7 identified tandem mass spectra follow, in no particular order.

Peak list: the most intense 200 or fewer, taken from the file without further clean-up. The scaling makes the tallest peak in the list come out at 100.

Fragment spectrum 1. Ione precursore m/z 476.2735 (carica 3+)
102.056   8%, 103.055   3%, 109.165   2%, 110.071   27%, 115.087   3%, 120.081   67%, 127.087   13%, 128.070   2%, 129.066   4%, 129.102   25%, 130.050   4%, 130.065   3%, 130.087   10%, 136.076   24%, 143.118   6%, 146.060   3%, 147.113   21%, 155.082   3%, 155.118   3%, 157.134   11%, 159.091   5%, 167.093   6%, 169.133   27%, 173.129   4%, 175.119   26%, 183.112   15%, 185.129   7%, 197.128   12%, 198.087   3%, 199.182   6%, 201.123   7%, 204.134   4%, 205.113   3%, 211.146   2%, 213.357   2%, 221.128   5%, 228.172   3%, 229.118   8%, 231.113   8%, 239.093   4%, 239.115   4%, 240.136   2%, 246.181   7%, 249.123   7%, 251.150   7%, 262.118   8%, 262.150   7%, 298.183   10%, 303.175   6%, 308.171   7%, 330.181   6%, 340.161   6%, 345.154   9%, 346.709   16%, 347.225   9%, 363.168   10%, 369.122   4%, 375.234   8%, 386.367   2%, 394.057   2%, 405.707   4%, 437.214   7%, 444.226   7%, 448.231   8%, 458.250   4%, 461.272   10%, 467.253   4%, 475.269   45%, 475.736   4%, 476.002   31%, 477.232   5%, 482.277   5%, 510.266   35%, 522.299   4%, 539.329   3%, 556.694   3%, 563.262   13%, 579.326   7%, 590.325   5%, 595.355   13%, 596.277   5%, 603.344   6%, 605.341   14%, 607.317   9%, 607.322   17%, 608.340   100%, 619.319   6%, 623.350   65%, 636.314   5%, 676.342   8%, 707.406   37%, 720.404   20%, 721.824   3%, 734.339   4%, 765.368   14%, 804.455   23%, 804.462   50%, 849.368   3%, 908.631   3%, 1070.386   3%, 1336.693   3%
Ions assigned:
| m/z | ion |
|---|---|
| 110.07 | Imm-H |
| 120.08 | Imm-F |
| 129.10 | y1-H2O |
| 130.09 | y1-NH3 |
| 147.11 | y1 |
| 169.13 | internal PV-CO |
| 173.13 | internal TV-CO |
| 183.11 | internal TV-H2O |
| 197.13 | internal PV |
| 201.12 | internal TV |
| 228.17 | y2-H2O |
| 239.12 | internal TH |
| 246.18 | y2 |
| 251.15 | internal HL |
| 262.12 | internal FN |
| 303.18 | b6-H2O 2+ |
| 308.17 | internal HLG |
| 340.16 | b3 |
| 345.15 | internal FNT-H2O |
| 347.23 | y3 |
| 363.17 | internal FNT |
| 461.27 | y4 |
| 510.27 | b5 |
| 590.33 | y5-H2O |
| 595.36 | a6 |
| 605.34 | b6-H2O |
| 608.34 | y5 |
| 623.35 | b6 |
| 707.41 | y6 |
| 720.40 | b7 |
| 804.46 | y7 |
Peptide matches: {"TTHLGLPVFNTVK": "99%"}
Modifications: none; Chemical formula: C66H107N17O18; Precursor mass error: +0.5 ppm; Termini: one end was not made by the enzyme

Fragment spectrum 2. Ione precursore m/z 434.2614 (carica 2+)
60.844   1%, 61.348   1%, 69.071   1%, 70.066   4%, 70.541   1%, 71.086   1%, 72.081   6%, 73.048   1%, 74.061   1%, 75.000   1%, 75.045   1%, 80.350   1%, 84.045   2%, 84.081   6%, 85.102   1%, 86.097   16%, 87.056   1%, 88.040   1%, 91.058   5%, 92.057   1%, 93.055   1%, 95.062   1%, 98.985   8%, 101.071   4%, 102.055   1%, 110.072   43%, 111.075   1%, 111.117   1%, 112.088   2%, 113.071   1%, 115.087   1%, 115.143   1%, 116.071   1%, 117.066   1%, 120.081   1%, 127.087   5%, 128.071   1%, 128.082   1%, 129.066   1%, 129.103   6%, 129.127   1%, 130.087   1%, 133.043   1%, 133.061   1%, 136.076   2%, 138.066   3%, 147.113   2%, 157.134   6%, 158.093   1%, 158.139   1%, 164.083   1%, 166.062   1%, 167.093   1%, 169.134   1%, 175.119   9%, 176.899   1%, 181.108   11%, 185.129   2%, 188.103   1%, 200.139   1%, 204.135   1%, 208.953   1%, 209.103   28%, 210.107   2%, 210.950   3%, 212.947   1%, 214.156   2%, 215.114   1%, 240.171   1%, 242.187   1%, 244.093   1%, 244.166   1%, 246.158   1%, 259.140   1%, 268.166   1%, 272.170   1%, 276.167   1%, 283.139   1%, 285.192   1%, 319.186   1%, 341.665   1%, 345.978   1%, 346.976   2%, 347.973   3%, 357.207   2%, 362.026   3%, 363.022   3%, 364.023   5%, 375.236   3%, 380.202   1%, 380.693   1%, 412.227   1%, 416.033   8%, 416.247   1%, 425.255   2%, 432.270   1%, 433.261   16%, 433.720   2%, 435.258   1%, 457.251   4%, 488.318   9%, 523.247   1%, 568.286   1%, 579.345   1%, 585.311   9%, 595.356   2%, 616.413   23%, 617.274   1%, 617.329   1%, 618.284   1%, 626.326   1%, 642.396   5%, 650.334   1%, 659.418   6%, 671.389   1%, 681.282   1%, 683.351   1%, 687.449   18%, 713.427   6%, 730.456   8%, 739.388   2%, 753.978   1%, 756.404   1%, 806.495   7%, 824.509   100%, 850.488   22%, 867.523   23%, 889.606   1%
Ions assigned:
| m/z | ion |
|---|---|
| 72.08 | Imm-V |
| 74.06 | Imm-T |
| 86.10 | Imm-L/I |
| 110.07 | Imm-H |
| 111.08 | Imm-H isotope |
| 112.09 | Imm-R-NH3 |
| 158.09 | y1-NH3 |
| 175.12 | y1 |
| 181.11 | a2 |
| 209.10 | b2 |
| 210.11 | b2 isotope |
| 259.14 | y2-NH3 |
| 276.17 | y2 |
| 375.24 | y3 |
| 380.20 | b3 |
| 425.26 | prec-H2O 2+ |
| 488.32 | y4 |
| 642.40 | y5-NH3 |
| 659.42 | y5 |
| 713.43 | y6-NH3 |
| 730.46 | y6 |
Peptide matches: {"HAK(+43.01)IVTR": "90%"}
Modifications: carbamylation on K3; Chemical formula: C37H66N14O10; Precursor mass error: -0.4 ppm

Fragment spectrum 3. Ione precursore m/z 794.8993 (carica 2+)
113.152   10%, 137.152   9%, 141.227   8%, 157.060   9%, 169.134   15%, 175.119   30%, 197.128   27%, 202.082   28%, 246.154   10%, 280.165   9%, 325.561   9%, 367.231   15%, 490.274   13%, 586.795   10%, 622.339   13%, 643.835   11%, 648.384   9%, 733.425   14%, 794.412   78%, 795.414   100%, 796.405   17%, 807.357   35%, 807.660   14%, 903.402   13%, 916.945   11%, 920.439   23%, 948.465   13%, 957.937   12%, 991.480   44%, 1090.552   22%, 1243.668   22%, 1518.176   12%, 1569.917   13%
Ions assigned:
| m/z | ion |
|---|---|
| 169.13 | internal PV-CO |
| 175.12 | y1 |
| 197.13 | internal PV |
| 202.08 | b2 |
| 490.27 | y4 |
| 586.80 | y11-NH3 2+ |
| 643.84 | y12 2+ |
| 807.36 | y7 |
| 920.44 | y8 |
| 991.48 | y9 |
| 1090.55 | y10 |
Peptide matches: {"SNTPVVAISDDGSK(+43.01)R": "85%"}
Modifications: carbamylation on K14; Chemical formula: C64H109N21O26; Precursor mass error: -0.8 ppm

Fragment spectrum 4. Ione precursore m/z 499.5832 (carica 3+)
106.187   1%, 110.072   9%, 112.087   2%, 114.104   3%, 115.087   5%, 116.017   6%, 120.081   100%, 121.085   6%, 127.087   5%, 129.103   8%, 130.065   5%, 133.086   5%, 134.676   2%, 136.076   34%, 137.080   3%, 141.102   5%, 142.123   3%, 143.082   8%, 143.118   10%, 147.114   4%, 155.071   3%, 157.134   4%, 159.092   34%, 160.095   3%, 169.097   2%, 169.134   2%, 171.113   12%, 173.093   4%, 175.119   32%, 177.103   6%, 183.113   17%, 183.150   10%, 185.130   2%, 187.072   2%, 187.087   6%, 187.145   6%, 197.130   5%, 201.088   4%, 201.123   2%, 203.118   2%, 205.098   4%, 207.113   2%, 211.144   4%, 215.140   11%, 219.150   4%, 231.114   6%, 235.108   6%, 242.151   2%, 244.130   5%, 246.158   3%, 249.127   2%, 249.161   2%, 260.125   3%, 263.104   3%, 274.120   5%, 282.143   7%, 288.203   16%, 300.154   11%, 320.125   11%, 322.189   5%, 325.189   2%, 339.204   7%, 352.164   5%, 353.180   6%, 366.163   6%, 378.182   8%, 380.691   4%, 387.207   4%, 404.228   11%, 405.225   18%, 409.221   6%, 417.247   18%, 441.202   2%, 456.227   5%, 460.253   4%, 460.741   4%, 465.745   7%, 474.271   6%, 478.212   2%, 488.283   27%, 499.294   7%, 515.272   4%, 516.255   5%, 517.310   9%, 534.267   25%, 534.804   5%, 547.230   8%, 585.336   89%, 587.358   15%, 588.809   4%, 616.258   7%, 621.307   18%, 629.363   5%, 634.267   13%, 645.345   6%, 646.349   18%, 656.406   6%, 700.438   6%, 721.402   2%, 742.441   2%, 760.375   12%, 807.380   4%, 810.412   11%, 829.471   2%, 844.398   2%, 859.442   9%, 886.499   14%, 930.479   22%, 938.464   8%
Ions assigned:
| m/z | ion |
|---|---|
| 110.07 | Imm-H |
| 112.09 | Imm-R-NH3 |
| 120.08 | Imm-F |
| 121.09 | Imm-F isotope |
| 175.12 | y1 |
| 177.10 | a2 |
| 187.09 | b2-H2O |
| 205.10 | b2 |
| 320.13 | b3 |
| 322.19 | y2 |
| 352.16 | internal VDH |
| 380.69 | y6 2+ |
| 409.22 | y3 |
| 417.25 | internal FVAV |
| 465.75 | y8 2+ |
| 515.27 | y9 2+ |
| 588.81 | y10 2+ |
| 645.35 | y5 |
| 646.35 | y5 isotope |
| 760.38 | y6 |
| 859.44 | y7 |
| 930.48 | y8 |
Peptide matches: {"FGDFVAVDHVSFR selected as M+1": "99%"}
Modifications: none; Chemical formula: C70H98N18O19

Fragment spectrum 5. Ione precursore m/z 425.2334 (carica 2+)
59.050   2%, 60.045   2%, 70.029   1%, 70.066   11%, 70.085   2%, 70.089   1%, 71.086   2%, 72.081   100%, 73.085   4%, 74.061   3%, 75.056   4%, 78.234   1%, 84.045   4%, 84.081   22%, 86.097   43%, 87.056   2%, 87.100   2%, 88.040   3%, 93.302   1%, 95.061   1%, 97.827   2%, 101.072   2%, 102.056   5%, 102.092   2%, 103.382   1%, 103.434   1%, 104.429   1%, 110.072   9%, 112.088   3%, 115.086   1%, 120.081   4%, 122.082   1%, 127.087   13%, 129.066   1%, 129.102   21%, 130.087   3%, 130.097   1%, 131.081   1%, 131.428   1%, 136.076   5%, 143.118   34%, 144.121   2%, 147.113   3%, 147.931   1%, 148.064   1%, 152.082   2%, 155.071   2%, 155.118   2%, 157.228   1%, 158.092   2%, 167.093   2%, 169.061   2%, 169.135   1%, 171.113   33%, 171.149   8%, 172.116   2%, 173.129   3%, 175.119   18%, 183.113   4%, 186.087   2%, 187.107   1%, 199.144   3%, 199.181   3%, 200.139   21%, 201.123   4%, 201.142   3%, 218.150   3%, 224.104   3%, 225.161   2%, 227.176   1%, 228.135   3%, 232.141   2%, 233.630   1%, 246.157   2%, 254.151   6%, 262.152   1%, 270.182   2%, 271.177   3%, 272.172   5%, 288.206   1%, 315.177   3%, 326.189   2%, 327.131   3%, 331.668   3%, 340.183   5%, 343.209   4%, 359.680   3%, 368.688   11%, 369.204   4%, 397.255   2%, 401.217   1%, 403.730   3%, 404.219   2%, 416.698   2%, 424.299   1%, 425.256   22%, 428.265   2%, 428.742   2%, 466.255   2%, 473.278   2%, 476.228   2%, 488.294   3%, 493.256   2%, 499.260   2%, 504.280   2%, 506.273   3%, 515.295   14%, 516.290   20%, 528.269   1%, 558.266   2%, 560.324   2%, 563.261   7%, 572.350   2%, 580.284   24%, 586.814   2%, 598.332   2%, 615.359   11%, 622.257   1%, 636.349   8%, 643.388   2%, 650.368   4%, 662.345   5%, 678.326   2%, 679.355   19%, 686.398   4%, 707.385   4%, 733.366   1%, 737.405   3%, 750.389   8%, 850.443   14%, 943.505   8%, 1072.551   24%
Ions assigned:
| m/z | ion |
|---|---|
| 60.05 | Imm-S |
| 72.08 | Imm-V |
| 73.09 | Imm-V isotope |
| 112.09 | Imm-R-NH3 |
| 143.12 | a2 |
| 144.12 | a2 isotope |
| 158.09 | y1-NH3 |
| 171.11 | b2 |
| 172.12 | b2 isotope |
| 175.12 | y1 |
| 270.18 | b3 |
| 331.67 | y5-NH3 2+ |
| 340.18 | y5 2+ |
| 476.23 | y3-NH3 |
| 493.26 | y3 |
| 516.29 | y4-CH4SO |
| 563.26 | y4-NH3 |
| 580.28 | y4 |
| 615.36 | y5-CH4SO |
| 679.36 | y5 |
| 686.40 | y6-CH4SO |
| 733.37 | y6-NH3 |
| 750.39 | y6 |
Peptide matches: {"VAVSK(+43.01)M(+15.99)R": "90%"}
Modifications: carbamylation on K5 and oxidation on M6; Chemical formula: C34H64N12O11S; Precursor mass error: -1.9 ppm

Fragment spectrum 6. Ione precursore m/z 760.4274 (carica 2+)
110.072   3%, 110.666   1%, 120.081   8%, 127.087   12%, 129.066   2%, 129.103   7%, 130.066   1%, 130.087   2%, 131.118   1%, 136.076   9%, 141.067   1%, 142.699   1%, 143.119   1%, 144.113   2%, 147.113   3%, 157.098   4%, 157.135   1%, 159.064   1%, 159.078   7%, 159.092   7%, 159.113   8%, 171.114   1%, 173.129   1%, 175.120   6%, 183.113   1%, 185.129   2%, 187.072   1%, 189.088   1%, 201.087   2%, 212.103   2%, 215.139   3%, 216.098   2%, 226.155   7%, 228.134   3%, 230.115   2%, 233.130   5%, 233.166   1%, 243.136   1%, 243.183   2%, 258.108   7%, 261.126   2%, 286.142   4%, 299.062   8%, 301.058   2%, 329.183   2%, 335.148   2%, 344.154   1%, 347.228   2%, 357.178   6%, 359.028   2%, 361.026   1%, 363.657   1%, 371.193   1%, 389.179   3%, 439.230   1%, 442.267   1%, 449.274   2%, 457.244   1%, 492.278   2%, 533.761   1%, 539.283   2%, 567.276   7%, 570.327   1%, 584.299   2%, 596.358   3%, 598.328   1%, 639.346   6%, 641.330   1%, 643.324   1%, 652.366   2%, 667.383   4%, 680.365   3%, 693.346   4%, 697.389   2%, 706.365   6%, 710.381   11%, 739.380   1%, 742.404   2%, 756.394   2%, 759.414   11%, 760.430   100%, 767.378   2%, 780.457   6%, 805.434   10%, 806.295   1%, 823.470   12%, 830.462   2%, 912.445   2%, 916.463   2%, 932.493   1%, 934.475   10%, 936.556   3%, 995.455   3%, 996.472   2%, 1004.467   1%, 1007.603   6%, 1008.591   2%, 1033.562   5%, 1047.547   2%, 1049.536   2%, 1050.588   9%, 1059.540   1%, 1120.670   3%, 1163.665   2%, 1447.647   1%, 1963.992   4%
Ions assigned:
| m/z | ion |
|---|---|
| 120.08 | Imm-F |
| 129.10 | a2 |
| 130.09 | y1-NH3 |
| 147.11 | y1 |
| 157.10 | b2 |
| 258.11 | internal GEA |
| 286.14 | b3 |
| 329.18 | a4 |
| 357.18 | b4 |
| 371.19 | internal GEAL |
| 492.28 | y4 |
| 567.28 | b6-NH3 |
| 584.30 | b6 |
| 639.35 | y5 |
| 680.37 | b7-NH3 |
| 697.39 | b7 |
| 710.38 | y6 |
| 760.43 | prec 2+ |
| 823.47 | y7 |
| 936.56 | y8 |
| 1033.56 | y9-NH3 |
| 1050.59 | y9 |
| 1163.67 | y10 |
Peptide matches: {"VGEALNLLAFSSK(+43.01)K": "90%"}
Modifications: carbamylation on K13; Chemical formula: C68H114N18O21; Precursor mass error: -0.2 ppm

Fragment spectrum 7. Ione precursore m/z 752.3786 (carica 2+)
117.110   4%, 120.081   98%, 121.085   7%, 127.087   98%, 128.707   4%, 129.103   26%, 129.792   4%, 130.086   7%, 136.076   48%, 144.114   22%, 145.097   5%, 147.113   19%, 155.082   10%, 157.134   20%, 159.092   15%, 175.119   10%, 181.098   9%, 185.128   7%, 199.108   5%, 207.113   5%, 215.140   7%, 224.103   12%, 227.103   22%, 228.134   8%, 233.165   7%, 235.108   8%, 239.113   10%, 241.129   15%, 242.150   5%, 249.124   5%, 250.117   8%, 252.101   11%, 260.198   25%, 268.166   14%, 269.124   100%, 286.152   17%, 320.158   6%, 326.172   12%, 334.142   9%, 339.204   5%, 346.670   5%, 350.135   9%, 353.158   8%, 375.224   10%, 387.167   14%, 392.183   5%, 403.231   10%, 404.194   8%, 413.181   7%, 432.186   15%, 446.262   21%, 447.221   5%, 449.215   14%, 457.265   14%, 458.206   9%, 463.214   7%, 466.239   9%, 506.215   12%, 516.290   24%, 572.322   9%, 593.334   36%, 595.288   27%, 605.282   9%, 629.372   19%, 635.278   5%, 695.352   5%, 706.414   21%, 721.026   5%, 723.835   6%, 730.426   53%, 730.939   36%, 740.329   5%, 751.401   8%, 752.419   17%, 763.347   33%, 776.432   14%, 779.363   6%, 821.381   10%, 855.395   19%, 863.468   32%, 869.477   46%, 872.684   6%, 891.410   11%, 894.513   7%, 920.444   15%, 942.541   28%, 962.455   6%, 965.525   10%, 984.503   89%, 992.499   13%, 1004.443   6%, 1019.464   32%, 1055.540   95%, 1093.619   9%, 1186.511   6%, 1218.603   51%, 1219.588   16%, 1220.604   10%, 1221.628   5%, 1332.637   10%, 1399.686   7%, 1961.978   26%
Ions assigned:
| m/z | ion |
|---|---|
| 120.08 | Imm-F |
| 121.09 | Imm-F isotope |
| 129.10 | y1-H2O |
| 130.09 | y1-NH3 |
| 136.08 | Imm-Y |
| 144.11 | a1 |
| 147.11 | y1 |
| 207.11 | internal YA-CO |
| 235.11 | internal YA |
| 260.20 | y2 |
| 269.12 | b2-NH3 |
| 286.15 | b2 |
| 334.14 | internal FAD |
| 350.14 | internal YAD |
| 375.22 | y3 |
| 392.18 | internal DYL |
| 432.19 | b3-NH3 |
| 446.26 | y4 |
| 447.22 | internal LFAD |
| 449.22 | b3 |
| 593.33 | y5 |
| 635.28 | b5 |
| 706.41 | y6 |
| 869.48 | y7 |
| 984.50 | y8 |
| 1055.54 | y9 |
| 1218.60 | y10 |
| 1332.64 | y11 |
Peptide matches: {"K(+43.01)NYADYLFADLK": "90%"}
Modifications: carbamylation on K1; Chemical formula: C70H102N16O21; Precursor mass error: +1.4 ppm

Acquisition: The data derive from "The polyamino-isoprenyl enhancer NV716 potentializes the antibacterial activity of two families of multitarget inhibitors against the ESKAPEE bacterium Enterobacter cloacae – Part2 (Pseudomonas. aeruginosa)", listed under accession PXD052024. The sample is from Pseudomonas aeruginosa BWHPSA046. Lysate (1 mg/mL) incubated with CyC32yne 200 µM or DMSO overnight; click reaction with desthiobiotin-PEG3-azide; acetone precipitation; streptavidin enrichment; in-gel trypsin digestion; nanoLC-MS/MS on Q Exactive Plus (HCD). The peptides come from proteins digested with trypsin. Measured on Q Exactive Plus. Fragment m/z values are singly charged equivalents where a charge could be assigned, and as recorded otherwise.